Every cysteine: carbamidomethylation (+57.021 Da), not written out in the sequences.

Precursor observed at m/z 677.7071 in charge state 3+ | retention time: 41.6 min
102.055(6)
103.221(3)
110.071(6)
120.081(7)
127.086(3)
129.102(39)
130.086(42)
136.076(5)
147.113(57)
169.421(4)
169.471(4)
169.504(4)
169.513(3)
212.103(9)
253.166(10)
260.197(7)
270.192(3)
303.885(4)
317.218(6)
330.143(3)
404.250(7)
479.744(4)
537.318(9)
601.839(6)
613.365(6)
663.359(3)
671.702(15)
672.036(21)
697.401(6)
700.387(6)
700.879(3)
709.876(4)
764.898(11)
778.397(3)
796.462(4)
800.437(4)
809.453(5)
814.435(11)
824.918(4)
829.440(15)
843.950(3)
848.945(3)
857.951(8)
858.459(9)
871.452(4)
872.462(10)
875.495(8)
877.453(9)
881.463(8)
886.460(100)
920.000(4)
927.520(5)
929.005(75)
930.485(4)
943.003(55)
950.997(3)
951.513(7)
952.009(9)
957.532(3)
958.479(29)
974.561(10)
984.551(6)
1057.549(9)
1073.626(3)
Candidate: LRITESEEVVSREVSGIK
Confidence: almost certain
Other contenders: -
PTMs: none
Calculated monoisotopic mass: 2030.1008 Da
Matched intensity: 74%
Cleavages seen: 12 of 17
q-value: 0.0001
From protein: Prelamin-A/C (LMNA, P02545)
Location: 61-78
Fragment assignments:
- 147.113: y1
- 260.197: y2
- 317.218: y3
- 404.250: y4
- 875.495: y8
- 974.561: y9
- 1073.626: y10
- 537.318: y10(2+)
- 601.839: y11(2+)
- 709.876: y13(2+)
- 824.918: y15(2+)
- 881.463: y16(2+)
- 270.192: b2
- 613.365: b5
- 829.440: b7
- 958.479: b8
- 479.744: b8(2+)
- 1057.549: b9
- 764.898: b13(2+)
- 814.435: b14(2+)
- 857.951: b15(2+)
- 886.460: b16(2+)
- 943.003: b17(2+)
- 129.102: y1-H2O
- 130.086: y1-NH3
- 858.459: y8-NH3
- 957.532: y9-NH3
- 872.462: y16-H2O(2+)
- 950.997: y17-NH3(2+)
- 253.166: b2-NH3
- 127.086: b2-NH3(2+)
- 848.945: b15-H2O(2+)
- 877.453: b16-H2O(2+)
- 930.485: a8
- 671.702: precursor-H2O(3+)
- 672.036: precursor-NH3(3+)
- 102.055: imm E

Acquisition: The sample was sourced from Homo sapiens. Conditions of this sample: material: right atrium biopsy; clinical group: mitral valve regurgitation; fraction: 9. The digesting enzyme was trypsin. Acquired on Q Exactive with HCD.